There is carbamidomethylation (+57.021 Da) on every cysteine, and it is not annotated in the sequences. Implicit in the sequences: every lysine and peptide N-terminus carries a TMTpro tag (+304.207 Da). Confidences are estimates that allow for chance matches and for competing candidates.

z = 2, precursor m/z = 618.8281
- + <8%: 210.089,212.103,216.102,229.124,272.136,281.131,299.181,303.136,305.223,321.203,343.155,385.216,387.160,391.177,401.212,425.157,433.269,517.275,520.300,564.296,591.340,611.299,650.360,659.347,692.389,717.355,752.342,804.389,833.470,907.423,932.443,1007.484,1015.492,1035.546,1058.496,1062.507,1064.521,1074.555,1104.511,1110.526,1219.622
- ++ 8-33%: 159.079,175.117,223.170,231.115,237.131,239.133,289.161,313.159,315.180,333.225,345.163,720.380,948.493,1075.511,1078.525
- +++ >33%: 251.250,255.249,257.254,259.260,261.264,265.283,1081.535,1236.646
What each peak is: {"y1 +R": 175.117, "y2 +N": 289.161, "y4 +LD": 517.275, "y6 +AE": 717.355, "y7 +S": 804.389, "b1 +Q": 433.269, "b2 +S": 520.300, "b3 +A": 591.340, "b4 +E": 720.380, "b5 +L": 833.470, "b6 +D": 948.493, "y2-NH3": 272.136, "y3-NH3": 387.160, "a4": 692.389, "precursor": 1236.646}
Proposed peptide: QSAELDNR, probable, 90%
Modifications: only the fixed ones
Formula: C44[13C]7H86N14[15N]2O19
Monoisotopic mass: 1235.6431 Da
Intensity explained: 19%
Neutral mass: 1235.642 Da
Order not shown by the fragments: none

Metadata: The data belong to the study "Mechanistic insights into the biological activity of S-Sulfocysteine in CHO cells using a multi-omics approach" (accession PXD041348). The biological material was derived from Cricetulus griseus. Digestion of the proteins employed trypsin. Data acquired on timsTOF Pro.